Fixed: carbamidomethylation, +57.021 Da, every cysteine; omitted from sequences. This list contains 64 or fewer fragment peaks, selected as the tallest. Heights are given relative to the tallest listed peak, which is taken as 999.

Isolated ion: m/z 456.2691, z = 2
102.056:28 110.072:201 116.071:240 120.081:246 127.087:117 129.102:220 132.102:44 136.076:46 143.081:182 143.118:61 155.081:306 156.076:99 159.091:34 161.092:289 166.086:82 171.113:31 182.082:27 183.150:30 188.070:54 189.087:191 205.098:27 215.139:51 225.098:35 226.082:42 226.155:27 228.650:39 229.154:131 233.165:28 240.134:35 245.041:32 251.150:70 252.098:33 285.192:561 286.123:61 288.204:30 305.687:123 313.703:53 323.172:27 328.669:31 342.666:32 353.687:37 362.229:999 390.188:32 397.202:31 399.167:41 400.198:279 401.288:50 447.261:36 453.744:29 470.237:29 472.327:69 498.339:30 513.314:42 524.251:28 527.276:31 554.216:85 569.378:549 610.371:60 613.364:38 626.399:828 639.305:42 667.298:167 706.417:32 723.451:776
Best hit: STPGPAIRL (confidence 99%)
Mods: none | Elemental formula: C40H70N12O12 | Monoisotopic mass: 910.5236 Da | Precursor error: +0.0 ppm | Matched intensity: 59% | Bonds covered: 7 of 8 | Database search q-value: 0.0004 | Protein: Auxilin (DNAJC6, O75061) | Position in protein: 186-194 | Species: Homo sapiens | Precursor neutral mass: 910.524 Da | Order taken from the database: S1-T2
Peak assignments:
102.056 28 n/a
110.072 201 n/a
116.071 240 n/a
120.081 246 n/a
127.087 117 internal-PG-CO
129.102 220 n/a
132.102 44 y1
136.076 46 n/a
143.081 182 n/a
143.118 61 n/a
155.081 306 internal-PG
156.076 99 n/a
159.091 34 n/a
161.092 289 a2
166.086 82 n/a
171.113 31 n/a
182.082 27 n/a
183.150 30 n/a
188.070 54 n/a
189.087 191 b2
205.098 27 n/a
215.139 51 n/a
225.098 35 n/a
226.082 42 n/a
226.155 27 n/a
228.650 39 n/a
229.154 131 n/a
233.165 28 n/a
240.134 35 n/a
245.041 32 n/a
251.150 70 n/a
252.098 33 n/a
285.192 561 y5²⁺
286.123 61 n/a
288.204 30 y2
305.687 123 n/a
313.703 53 y6²⁺
323.172 27 internal-PGPA
328.669 31 n/a
342.666 32 n/a
353.687 37 n/a
362.229 999 y7²⁺
390.188 32 n/a
397.202 31 n/a
399.167 41 n/a
400.198 279 n/a
401.288 50 y3
447.261 36 p-H2O²⁺
453.744 29 n/a
470.237 29 n/a
472.327 69 y4
498.339 30 n/a
513.314 42 n/a
524.251 28 n/a
527.276 31 n/a
554.216 85 n/a
569.378 549 y5
610.371 60 n/a
613.364 38 n/a
626.399 828 y6
639.305 42 n/a
667.298 167 n/a
706.417 32 n/a
723.451 776 y7

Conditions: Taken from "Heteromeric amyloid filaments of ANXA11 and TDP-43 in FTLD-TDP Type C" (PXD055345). The sample under study is from Homo sapiens. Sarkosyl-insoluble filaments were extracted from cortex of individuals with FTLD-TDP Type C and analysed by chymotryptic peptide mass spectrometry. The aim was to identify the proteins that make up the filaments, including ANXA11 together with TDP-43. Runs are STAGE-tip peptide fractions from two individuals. Experimental condition: material: prefrontal cortex, sarkosyl-insoluble filament extract; clinical group: FTLD-TDP type C; extract: sarkosyl-insoluble, chymotrypsin digest; fraction: 3. Digestion: chymotrypsin. Which instrument and fragmentation? Q Exactive Plus and HCD.